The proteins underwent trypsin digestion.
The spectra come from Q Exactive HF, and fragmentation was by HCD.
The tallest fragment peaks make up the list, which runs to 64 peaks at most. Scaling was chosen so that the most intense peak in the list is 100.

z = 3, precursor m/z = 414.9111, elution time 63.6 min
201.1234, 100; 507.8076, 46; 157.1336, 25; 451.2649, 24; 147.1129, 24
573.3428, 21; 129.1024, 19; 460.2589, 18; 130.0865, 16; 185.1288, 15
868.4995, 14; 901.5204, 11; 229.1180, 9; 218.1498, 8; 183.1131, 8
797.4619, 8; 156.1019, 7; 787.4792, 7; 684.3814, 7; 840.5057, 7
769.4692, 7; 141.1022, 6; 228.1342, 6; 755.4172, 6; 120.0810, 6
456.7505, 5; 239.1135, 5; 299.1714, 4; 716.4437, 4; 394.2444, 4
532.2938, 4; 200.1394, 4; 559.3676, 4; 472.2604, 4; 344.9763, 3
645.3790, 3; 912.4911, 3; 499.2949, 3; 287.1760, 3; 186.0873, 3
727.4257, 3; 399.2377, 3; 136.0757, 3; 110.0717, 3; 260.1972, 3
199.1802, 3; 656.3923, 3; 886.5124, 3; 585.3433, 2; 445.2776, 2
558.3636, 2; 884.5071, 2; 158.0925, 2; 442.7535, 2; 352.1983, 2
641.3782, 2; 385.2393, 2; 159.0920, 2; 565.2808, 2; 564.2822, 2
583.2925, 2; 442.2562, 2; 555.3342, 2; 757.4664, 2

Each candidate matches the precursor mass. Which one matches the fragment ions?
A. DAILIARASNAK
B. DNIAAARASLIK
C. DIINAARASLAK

Candidate C. For the b and y ions, the match counts are 2 for A, 2 for B and 11 for C.

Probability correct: 99%
Ions assigned: 129.1024 y1-H2O+ | 130.0865 y1-NH3+ | 147.1129 y1+ | 157.1336 internal LA-CO | 158.0925 internal NA-CO | 185.1288 internal LA | 186.0873 internal NA | 200.1394 y2-H2O+ | 201.1234 a2+ | 218.1498 y2+ | 228.1342 internal IN | 229.1180 b2+ | 299.1714 internal INA | 385.2393 y8-H2O++ | 394.2444 y8++ | 442.2562 y9-H2O++ | 442.7535 y9-NH3++ | 451.2649 y9++ | 456.7505 b9++ | 499.2949 y10-NH3++ | 507.8076 y10++ | 716.4437 y7+ | 769.4692 y8-H2O+ | 787.4792 y8+ | 901.5204 y9+ | 912.4911 b9+